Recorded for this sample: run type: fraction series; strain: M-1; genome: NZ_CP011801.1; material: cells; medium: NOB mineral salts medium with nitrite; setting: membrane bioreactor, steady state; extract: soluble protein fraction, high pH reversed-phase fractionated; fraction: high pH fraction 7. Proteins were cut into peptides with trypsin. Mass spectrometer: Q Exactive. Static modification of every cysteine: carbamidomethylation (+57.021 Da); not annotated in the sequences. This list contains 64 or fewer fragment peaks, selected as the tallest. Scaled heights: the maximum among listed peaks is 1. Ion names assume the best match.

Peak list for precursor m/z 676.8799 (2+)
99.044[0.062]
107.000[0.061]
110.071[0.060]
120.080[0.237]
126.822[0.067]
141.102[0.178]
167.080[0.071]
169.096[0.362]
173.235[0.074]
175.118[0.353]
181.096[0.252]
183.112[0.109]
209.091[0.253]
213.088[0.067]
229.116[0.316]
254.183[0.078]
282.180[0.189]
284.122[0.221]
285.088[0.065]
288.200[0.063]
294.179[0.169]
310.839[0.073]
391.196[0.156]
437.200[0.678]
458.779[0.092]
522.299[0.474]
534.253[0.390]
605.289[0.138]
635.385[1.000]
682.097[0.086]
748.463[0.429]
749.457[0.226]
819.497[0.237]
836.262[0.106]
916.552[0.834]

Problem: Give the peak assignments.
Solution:
175.118 → y1
288.200 → y2
522.299 → y4
635.385 → y5
748.463 → y6
819.497 → y7
916.552 → y8
458.779 → y8^2
209.091 → b2
437.200 → b4
534.253 → b5
605.289 → b6
181.096 → a2
294.179 → a3
141.102 → internal PA-CO
169.096 → internal PA
229.116 → internal ID
282.180 → internal PAI
284.122 → internal DPA
120.080 → immonium F

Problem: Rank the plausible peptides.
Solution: [Gln->pyro-Glu]-QPIDPAILSFLR
Reliability: 0.99
Other possibilities: n/a